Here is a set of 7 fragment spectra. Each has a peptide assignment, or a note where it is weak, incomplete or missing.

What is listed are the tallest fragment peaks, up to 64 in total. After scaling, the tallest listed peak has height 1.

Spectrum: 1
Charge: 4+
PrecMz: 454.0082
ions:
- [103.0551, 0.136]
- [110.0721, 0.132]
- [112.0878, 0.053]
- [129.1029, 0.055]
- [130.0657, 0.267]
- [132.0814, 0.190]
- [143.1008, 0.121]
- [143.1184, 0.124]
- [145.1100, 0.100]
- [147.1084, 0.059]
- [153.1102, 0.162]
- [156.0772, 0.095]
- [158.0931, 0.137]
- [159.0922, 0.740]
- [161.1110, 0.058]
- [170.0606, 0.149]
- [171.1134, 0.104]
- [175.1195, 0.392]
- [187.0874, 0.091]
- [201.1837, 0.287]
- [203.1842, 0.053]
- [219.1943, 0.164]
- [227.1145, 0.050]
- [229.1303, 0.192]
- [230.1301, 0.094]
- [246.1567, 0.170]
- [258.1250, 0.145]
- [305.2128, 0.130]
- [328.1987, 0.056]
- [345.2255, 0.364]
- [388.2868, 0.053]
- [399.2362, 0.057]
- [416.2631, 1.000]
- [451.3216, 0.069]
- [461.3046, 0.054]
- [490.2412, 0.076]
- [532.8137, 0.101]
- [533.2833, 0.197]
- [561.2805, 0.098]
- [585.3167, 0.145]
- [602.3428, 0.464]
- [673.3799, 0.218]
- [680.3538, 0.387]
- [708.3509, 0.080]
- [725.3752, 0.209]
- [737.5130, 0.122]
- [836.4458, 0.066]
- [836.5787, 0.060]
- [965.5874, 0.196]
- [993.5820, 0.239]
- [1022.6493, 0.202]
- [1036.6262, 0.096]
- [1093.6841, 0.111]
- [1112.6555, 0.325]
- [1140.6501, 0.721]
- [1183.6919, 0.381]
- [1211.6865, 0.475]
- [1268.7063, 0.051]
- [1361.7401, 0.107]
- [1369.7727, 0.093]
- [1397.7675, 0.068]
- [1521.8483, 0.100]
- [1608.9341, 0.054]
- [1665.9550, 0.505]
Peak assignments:
mz,ion
112.0878,imm(R-NH3)
143.1184,int(AV-CO)
158.0931,y1-NH3
159.0922,imm(W)
171.1134,int(AV)
175.1195,y1
187.0874,b2-H2O
229.1303,y2-NH3
230.1301,int(AW-CO)
246.1567,y2
258.1250,int(AW)
305.2128,whole tag
328.1987,y3-NH3
345.2255,y3
399.2362,y4-NH3
416.2631,y4
490.2412,b4
533.2833,a5
561.2805,b5
585.3167,y5-NH3
602.3428,y5
673.3799,y6
680.3538,a6
708.3509,b6
1112.6555,a7
1140.6501,b7
1183.6919,a8
1211.6865,b8
1369.7727,a9
1397.7675,b9
1608.9341,y11
1665.9550,y12
Possible sequences:
* FGERAFK[+304.2054]AWAVAR	99%
PTMs: an iTRAQ 8-plex tag on K7; Mass error: -3.6 ppm

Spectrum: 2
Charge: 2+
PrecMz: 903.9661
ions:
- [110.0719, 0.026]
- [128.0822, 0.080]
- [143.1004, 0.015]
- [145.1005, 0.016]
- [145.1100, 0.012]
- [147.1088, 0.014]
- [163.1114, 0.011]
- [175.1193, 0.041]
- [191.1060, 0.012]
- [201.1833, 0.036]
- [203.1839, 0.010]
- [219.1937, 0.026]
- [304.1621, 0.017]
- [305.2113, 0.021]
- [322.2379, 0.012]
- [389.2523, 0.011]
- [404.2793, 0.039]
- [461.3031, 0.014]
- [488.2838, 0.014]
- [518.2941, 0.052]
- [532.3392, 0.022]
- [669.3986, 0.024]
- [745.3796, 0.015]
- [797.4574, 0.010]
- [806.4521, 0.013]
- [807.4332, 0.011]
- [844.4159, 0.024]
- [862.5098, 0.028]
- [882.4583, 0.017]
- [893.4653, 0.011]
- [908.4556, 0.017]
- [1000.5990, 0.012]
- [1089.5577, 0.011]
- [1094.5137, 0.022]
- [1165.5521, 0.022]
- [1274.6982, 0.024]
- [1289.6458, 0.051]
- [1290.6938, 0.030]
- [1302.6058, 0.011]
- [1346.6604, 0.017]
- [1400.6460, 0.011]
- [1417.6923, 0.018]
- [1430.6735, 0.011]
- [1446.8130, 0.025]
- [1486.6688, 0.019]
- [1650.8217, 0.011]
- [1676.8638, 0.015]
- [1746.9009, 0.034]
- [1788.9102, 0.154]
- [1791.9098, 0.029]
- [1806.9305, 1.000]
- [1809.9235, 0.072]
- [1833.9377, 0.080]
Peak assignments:
mz,ion
175.1193,y1
305.2113,whole tag
389.2523,y3
518.2941,y4
807.4332,b4
844.4159,y8
1289.6458,b9
1806.9305,prec
Possible sequences:
* [+304.2054]-MELERPGGN[+0.9840]EITR	45%
* something else	55%

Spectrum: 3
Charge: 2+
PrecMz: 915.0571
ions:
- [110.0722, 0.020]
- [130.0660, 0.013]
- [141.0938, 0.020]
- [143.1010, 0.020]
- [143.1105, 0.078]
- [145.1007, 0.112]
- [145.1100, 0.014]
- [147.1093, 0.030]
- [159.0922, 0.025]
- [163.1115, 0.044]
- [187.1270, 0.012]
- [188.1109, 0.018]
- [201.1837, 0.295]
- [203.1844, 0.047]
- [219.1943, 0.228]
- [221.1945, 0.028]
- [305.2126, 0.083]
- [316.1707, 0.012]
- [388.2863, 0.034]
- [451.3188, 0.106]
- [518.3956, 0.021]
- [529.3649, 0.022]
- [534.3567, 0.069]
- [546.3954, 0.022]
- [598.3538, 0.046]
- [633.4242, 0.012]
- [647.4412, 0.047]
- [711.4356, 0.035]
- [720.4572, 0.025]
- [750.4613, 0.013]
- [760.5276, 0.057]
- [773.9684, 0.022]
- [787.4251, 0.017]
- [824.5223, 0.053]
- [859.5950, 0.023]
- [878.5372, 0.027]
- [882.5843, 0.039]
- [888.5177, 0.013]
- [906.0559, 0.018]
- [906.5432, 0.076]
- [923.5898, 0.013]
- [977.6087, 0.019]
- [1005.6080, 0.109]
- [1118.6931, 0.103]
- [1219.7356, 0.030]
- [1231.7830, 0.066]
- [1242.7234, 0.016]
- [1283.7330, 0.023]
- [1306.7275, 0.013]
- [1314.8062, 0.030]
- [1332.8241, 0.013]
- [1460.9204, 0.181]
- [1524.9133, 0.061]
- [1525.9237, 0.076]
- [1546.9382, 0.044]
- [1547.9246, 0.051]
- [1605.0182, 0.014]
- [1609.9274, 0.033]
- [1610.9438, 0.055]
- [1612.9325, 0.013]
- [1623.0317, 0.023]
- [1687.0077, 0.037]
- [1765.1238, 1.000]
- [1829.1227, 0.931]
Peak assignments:
mz,ion
159.0922,imm(W)
305.2126,whole tag
451.3188,y1
518.3956,a2
529.3649,b2-NH3
534.3567,y2-CH4SO
546.3954,b2
598.3538,y2
633.4242,b3
647.4412,y3-CH4SO
711.4356,y3
720.4572,b4
760.5276,y4-CH4SO
824.5223,y4
859.5950,y5-CH4SO
878.5372,a5
888.5177,b5-H2O
906.0559,prec-H2O(2+)
906.5432,b5
923.5898,y5
977.6087,a6
1005.6080,b6
1118.6931,b7
1219.7356,y8-CH4SO
1231.7830,b8
1283.7330,y8
1314.8062,b9-CH4SO
1332.8241,y9-CH4SO
1829.1227,prec
Possible sequences:
* [+304.2054]-KLSSWVLLM[+15.9949]K[+304.2054]	55%
* K[+304.2054]LSSWVLLM[+15.9949]K[+304.2054]	40%
The site of the modification is ambiguous.

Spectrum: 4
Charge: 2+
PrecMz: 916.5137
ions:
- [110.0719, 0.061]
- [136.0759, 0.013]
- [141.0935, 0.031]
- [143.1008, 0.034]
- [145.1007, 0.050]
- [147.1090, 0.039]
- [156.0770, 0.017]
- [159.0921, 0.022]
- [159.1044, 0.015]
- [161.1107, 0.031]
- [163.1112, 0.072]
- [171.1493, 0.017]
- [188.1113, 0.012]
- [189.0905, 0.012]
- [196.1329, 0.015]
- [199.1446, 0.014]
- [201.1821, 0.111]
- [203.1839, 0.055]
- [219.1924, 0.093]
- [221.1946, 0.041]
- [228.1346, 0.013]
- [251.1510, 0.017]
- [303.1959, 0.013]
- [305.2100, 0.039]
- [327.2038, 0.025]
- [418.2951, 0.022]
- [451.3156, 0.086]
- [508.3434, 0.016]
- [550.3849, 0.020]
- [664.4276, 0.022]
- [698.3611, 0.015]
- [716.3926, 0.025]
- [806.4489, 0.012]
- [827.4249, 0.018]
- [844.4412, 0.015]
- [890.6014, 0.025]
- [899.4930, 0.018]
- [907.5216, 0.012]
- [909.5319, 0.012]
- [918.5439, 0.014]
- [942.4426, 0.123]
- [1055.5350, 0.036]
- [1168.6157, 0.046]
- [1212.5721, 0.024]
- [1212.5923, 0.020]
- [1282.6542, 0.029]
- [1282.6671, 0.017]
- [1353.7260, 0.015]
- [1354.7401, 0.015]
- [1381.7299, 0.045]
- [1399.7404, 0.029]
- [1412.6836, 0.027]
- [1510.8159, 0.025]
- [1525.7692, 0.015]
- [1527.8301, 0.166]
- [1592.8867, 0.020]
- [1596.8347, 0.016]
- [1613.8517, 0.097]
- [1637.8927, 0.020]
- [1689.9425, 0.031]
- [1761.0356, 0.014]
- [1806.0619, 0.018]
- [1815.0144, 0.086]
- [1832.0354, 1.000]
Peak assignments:
mz,ion
110.0719,imm(H)
136.0759,imm(Y)
251.1510,b2
451.3156,y1
550.3849,y2
664.4276,y3
827.4249,b6
890.6014,y5
907.5216,prec-H2O(2+)
942.4426,b7
1055.5350,b8
1168.6157,b9
1282.6542,b10
1353.7260,a11
1354.7401,a11 13C
1381.7299,b11
1832.0354,prec
Possible sequences:
* HLREYQDLLNVK[+304.2054]	99%
PTMs: an iTRAQ 8-plex tag on K12; Mass error: -7.1 ppm

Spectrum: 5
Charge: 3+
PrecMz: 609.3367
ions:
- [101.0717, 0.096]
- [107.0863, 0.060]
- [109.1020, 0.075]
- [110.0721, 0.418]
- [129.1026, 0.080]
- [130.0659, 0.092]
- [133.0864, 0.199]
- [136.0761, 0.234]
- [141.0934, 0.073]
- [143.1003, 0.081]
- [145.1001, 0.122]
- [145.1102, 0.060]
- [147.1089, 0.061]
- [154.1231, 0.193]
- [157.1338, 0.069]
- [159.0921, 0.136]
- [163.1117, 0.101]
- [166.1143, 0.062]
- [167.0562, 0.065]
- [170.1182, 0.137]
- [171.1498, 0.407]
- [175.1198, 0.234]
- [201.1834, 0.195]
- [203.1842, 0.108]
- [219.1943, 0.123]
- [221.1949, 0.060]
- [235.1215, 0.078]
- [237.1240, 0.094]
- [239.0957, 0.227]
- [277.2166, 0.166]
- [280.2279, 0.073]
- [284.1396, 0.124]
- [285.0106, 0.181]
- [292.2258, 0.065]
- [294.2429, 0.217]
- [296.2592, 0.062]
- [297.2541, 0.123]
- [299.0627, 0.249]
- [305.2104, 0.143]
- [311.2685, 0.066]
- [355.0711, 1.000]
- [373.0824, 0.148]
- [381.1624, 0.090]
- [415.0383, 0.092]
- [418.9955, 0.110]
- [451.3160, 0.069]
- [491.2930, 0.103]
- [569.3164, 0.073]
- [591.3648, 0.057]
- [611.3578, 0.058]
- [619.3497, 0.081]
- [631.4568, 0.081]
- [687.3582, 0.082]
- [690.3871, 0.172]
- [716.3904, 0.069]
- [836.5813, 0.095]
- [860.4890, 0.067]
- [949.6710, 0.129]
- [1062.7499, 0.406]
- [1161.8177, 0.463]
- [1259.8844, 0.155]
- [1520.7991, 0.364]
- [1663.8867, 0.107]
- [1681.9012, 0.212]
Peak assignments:
mz,ion
101.0717,imm(Q)
159.0921,imm(W)
166.1143,y2(2+)
175.1198,y1
305.2104,whole tag
491.2930,b1
591.3648,a2
619.3497,b2
690.3871,b3
860.4890,y7
Possible sequences:
* [+304.2054]-WQAFQTLVSERR at M+1	75%
* something else	25%

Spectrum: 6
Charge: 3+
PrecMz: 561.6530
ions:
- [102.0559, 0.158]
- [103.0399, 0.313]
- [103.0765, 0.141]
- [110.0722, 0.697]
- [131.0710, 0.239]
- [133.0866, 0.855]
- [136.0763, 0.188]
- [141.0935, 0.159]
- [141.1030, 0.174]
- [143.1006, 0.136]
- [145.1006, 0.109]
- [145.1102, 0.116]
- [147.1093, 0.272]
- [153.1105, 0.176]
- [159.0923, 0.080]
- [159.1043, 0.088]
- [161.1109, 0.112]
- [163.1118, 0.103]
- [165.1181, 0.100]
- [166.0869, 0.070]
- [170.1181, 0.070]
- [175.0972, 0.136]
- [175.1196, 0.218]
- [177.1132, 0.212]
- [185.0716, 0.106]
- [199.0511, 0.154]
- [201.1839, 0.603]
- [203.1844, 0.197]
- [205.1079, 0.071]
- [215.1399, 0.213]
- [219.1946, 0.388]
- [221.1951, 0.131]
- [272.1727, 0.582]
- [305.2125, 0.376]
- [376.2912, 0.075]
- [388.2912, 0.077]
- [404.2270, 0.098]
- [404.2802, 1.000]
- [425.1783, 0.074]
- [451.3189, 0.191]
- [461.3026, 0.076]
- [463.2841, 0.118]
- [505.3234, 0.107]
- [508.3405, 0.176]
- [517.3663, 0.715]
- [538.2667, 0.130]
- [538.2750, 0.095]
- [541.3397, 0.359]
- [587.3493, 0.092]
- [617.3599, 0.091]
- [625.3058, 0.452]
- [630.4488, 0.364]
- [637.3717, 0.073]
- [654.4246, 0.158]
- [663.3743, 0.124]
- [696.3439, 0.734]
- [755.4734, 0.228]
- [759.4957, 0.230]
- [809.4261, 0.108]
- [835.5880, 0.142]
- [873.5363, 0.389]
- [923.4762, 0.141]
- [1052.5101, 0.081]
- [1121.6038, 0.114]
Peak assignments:
mz,ion
102.0559,imm(E)
110.0722,imm(H)
175.1196,y1
272.1727,y2
305.2125,whole tag
376.2912,a1
404.2802,b1
425.1783,int(ASHE)
517.3663,b2
538.2750,y4
625.3058,y5
630.4488,b3
696.3439,y6
759.4957,b4
809.4261,y7
873.5363,b5
923.4762,y8
1052.5101,y9
Possible sequences:
* [+304.2054]-VILENIASHEPR at M+1	99%
PTMs: an iTRAQ 8-plex tag on the N-terminus

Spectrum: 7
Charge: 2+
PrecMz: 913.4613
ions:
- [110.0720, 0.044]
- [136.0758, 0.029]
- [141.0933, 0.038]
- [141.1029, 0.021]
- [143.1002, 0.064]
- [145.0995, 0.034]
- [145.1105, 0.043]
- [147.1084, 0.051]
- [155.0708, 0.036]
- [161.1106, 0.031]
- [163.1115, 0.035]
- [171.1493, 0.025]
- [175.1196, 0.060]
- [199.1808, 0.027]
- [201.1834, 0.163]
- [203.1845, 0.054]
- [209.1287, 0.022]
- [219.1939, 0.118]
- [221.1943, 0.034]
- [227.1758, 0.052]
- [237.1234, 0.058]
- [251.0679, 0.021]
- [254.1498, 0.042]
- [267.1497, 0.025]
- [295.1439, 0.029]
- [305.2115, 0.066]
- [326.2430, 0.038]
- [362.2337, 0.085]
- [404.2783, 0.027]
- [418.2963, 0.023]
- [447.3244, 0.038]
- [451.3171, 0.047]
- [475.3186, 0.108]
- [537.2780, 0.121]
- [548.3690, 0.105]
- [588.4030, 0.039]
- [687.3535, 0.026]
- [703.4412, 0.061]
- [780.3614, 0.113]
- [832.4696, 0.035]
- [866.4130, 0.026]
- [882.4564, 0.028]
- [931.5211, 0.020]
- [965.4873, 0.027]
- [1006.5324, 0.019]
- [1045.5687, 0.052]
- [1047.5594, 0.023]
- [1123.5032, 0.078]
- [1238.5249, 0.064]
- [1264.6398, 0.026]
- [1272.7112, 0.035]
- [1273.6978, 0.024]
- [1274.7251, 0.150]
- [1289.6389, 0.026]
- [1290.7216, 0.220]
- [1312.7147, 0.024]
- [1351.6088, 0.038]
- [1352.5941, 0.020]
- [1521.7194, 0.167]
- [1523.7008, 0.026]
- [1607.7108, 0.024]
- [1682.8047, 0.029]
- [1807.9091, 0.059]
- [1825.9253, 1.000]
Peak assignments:
mz,ion
175.1196,y1
305.2115,whole tag
362.2337,b1
447.3244,a2
475.3186,b2
537.2780,y4
588.4030,b3
780.3614,y6
832.4696,b5
1123.5032,y9
1238.5249,y10
1289.6389,b9
1351.6088,y11
1825.9253,prec
Possible sequences:
* [+304.2054]-GLIDEVN[+0.9840]QDFTNR	85%
* [+304.2054]-GLIDEVNQ[+0.9840]DFTNR	10%
The site of the modification is ambiguous.
PTMs: an iTRAQ 8-plex tag on the N-terminus and deamidation on N7; Mass error: -4.4 ppm

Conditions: Source organism: Homo sapiens. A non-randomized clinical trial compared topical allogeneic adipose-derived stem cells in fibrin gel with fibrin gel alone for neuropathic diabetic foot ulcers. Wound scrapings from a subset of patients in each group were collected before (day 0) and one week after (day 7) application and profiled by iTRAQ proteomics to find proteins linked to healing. The proteins underwent trypsin digestion. Measurements were performed with Q Exactive as the instrument. These are deconvoluted peaks, so an ion of higher charge, the precursor included, can appear at its 1+ m/z.